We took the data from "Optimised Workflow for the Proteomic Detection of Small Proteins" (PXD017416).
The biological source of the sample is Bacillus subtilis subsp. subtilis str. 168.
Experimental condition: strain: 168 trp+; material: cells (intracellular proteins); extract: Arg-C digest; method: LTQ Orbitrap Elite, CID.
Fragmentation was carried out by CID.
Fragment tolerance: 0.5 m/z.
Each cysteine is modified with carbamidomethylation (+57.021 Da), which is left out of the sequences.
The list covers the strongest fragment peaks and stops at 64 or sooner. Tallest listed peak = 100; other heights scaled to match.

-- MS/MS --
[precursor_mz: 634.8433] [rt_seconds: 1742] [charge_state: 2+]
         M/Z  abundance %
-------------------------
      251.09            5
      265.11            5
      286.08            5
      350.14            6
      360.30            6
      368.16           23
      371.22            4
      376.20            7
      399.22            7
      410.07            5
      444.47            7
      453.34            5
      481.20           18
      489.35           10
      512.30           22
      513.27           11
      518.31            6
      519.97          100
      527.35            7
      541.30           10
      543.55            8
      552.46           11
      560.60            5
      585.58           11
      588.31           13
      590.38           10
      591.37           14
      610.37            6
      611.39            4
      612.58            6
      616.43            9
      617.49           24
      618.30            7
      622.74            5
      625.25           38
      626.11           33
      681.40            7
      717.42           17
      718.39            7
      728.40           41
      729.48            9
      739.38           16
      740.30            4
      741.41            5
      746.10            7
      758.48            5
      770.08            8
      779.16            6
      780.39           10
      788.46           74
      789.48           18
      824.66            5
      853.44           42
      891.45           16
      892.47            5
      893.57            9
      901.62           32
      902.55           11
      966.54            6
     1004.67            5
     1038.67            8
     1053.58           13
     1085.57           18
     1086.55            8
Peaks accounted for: {"y3": 376.20, "y4": 489.35, "y5": 588.31, "y6": 717.42, "y7": 788.46, "y8": 901.62, "y9": 1038.67, "y9 2+": 519.97, "y10 2+": 585.58, "b3": 368.16, "b4": 481.20, "b5": 552.46, "b6": 681.40, "b7": 780.39, "b8": 893.57, "b3-H2O": 350.14, "a4": 453.34, "y6 isotope": 718.39, "y7 isotope": 789.48, "y8 isotope": 902.55}
Top candidate: VMHIAEVLNSR [99%]
Modified residues: none
Molecular formula: C54H93N17O16S
Calculated mass: 1267.6707 Da
Precursor mass error: +1.1 ppm
Matched intensity: 45%
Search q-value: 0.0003
Measured neutral mass: 1267.672 Da
Order not shown by the fragments: N9-R11